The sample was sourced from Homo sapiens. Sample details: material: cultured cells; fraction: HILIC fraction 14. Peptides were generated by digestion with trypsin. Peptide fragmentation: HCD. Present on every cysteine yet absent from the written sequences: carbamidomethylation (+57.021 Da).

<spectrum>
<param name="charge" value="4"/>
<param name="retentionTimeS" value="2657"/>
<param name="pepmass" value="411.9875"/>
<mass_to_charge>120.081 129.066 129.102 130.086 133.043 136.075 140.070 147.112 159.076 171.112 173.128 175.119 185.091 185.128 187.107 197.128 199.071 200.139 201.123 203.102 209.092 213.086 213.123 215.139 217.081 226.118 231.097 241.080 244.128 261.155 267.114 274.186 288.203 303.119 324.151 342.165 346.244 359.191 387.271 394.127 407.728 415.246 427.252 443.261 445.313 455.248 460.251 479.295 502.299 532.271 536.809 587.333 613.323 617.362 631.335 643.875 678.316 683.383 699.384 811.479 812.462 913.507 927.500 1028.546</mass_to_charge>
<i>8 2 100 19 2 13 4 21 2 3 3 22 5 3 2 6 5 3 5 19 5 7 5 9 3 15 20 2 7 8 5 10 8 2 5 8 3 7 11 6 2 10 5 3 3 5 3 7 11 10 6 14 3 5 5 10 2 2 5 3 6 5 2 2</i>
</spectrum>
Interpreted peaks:
y1	147.112
y2	261.155
y7 2+	415.246
y8 2+	479.295
y9 2+	536.809
y10 2+	587.333
y11 2+	643.875
b3	359.191
y1-H2O	129.102
y1-NH3	130.086
y2-NH3	244.128
y6-NH3	699.384
y7-H2O	811.479
y7-NH3	812.462
b2-NH3	213.123
b3-NH3	342.165
b4-NH3	455.248
parent-NH3 4+	407.728
Match: KTEITDKLRGEINK
Probability: 99%
Modifications: none
Precursor mass error: +0.2 ppm
Species: Homo sapiens
Residues the ladder does not order: K1-E3, L8-I12